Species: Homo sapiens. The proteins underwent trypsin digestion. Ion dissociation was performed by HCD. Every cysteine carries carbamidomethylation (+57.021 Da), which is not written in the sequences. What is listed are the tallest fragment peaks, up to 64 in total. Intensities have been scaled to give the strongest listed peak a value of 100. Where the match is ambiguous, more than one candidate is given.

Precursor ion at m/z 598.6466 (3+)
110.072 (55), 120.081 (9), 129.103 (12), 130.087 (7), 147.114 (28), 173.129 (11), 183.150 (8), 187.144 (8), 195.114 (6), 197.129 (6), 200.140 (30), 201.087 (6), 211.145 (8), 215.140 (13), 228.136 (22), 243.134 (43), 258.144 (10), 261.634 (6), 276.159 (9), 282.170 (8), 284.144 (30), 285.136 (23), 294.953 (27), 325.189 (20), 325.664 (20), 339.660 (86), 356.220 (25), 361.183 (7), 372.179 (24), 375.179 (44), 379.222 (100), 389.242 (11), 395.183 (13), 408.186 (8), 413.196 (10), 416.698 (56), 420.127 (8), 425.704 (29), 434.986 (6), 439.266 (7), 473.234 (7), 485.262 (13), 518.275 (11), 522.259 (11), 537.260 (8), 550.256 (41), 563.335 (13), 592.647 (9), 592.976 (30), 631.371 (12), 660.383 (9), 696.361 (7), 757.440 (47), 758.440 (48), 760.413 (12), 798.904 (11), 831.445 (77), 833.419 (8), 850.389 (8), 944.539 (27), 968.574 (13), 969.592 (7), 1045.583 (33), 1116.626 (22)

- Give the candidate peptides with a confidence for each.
  HFQHQATIAELELEK
Confidence in the match: confident, 99%

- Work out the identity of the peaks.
  110.072: immonium H
120.081: immonium F
129.103: y1-H2O
130.087: y1-NH3
147.114: y1
187.144: internal TI-CO
197.129: internal TI-H2O
201.087: internal AE
215.140: internal TI
243.134: internal EL
258.144: y2-H2O
276.159: y2
285.136: b2
339.660: b5 2+
356.220: internal LEL
372.179: internal ELE
375.179: b6 2+
389.242: y3
395.183: b3-H2O
413.196: b3
416.698: b7-H2O 2+
425.704: b7 2+
473.234: b8-H2O 2+
485.262: internal ELEL
522.259: a4
550.256: b4
592.647: parent-H2O 3+
592.976: parent-NH3 3+
631.371: y5
760.413: y6
831.445: y7
850.389: b7
944.539: y8
1045.583: y9
1116.626: y10

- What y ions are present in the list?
  y1, y2, y3, y5, y6, y7, y8, y9 and y10.

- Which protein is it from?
  Ninein (NIN, Q8N4C6), residues 1444 to 1458.

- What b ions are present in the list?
  b2, b3, b4, b5, b6 and b7.

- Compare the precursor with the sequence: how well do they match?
  Using the theoretical m/z of 598.6442, one obtains an error of +4.0 ppm.